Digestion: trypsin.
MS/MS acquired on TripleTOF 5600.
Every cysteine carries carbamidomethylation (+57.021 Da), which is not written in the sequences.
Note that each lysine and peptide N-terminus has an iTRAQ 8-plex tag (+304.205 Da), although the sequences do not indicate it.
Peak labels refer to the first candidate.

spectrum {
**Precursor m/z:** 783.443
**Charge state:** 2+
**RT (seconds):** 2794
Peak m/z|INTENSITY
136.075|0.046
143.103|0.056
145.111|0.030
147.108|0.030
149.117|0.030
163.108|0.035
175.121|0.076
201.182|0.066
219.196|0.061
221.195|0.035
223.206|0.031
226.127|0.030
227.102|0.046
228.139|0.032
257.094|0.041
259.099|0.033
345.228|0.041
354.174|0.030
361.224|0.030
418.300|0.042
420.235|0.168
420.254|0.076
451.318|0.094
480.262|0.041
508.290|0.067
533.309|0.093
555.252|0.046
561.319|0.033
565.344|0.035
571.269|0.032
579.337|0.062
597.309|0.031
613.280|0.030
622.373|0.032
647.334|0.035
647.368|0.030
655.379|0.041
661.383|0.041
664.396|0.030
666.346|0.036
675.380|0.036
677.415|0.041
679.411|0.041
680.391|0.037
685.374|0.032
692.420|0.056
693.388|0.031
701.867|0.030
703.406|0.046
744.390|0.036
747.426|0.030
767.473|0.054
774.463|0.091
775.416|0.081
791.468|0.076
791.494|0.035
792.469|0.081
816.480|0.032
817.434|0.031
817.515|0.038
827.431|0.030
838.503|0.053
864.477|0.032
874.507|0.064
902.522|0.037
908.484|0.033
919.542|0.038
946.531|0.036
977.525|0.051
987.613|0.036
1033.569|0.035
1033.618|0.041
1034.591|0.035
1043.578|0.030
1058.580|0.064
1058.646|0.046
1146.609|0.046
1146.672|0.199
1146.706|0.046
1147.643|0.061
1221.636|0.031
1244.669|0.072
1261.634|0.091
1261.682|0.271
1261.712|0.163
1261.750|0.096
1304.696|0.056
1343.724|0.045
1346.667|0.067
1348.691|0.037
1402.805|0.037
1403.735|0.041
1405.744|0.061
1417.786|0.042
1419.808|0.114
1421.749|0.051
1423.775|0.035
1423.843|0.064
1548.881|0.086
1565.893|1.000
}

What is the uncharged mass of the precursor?
Neutral mass: 1564.871 Da; formula: (m/z − 1.00728) × 2.

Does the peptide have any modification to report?
No, none.

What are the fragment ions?
y1 = 175.12; y3 = 345.23; y4 = 508.29; y6 = 692.42; y7 = 791.47; y8 = 919.54; y9 = 1033.57; y10 = 1146.67; b1 = 420.24; b3 = 647.37; b4 = 775.42; b5 = 874.51; y6-17 = 675.38; y7-17 = 774.46; y8-17 = 902.52; prec = 1565.89; immonium Y = 136.08

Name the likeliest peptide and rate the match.
DLNQVLAYIGR
How sure: 0.99